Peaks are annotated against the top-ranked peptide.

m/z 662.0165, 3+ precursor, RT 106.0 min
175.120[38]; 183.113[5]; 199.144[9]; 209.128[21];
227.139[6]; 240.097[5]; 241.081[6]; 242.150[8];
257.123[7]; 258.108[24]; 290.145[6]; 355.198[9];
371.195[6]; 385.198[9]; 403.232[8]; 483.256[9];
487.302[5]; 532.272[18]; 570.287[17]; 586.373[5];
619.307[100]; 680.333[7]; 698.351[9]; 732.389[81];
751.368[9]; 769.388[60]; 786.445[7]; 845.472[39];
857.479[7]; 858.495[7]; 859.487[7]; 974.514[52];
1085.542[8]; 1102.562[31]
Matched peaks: 175.120 is y1, 199.144 is a2, 209.128 is b2-H2O, 227.139 is b2, 240.097 is internal-QE-H2O, 242.150 is internal-LQ, 257.123 is internal-QQ, 258.108 is internal-QE, 290.145 is y2, 355.198 is b3, 371.195 is internal-LQE, 403.232 is y3, 483.256 is b4, 532.272 is y4, 570.287 is b5, 619.307 is y5, 680.333 is b6-H2O, 698.351 is b6, 732.389 is y6, 751.368 is b7-H2O, 769.388 is b7, 845.472 is y7, 974.514 is y8, 1085.542 is y9-NH3, 1102.562 is y9
Peptide call: (+42.01)-LAQQSQALQELISELDR
Estimated confidence: probable
Modified residues: acetylation on the N-terminus
Elemental formula: C84H142N24O31
Calculated monoisotopic mass: 1983.0273 Da
Precursor error: +0.2 ppm
Cleavages seen: 15 of 16
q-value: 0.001
Source protein: E3 ubiquitin-protein ligase TRIM21 (TRIM21, P19474)
Location: 218-234
Taxon: Homo sapiens
Measured neutral mass: 1983.028 Da
Residues whose order the peaks leave open: L1-A2

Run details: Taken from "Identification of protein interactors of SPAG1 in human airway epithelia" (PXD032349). Origin (species): Homo sapiens. Protein cleavage by trypsin. Setup: Q Exactive HF, HCD.